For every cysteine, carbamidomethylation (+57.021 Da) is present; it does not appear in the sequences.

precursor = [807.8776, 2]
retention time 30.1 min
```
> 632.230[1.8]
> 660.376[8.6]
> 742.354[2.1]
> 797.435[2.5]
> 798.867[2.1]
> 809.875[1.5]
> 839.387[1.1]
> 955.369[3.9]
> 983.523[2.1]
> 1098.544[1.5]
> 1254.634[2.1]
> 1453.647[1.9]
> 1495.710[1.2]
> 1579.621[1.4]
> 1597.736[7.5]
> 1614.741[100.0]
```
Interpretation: MNDGVDWHPQLFR (secure)
Calculated mass: 1613.7409 Da | Error: -0.2 ppm | Cleavages seen: 6 of 12 | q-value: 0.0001 | Source protein: Oxysterol-binding protein (PDIGIT_LOCUS7791, A0A9W4UF04) | Neutral mass: 1613.741 Da
Fragment assignments:
1614.74  precursor
660.38  y5
955.37  b8
797.44  y6
742.35  y12²⁺
798.87  precursor-H2O²⁺
983.52  y7
1254.63  y10
632.23  b6
1098.54  y8

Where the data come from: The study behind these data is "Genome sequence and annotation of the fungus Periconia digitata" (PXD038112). Biological source: Periconia digitata. Conditions of this sample: strain: Y3 (CNCM I-4278); material: mycelium. Enzyme used for proteolysis: trypsin. Instrument = timsTOF Pro.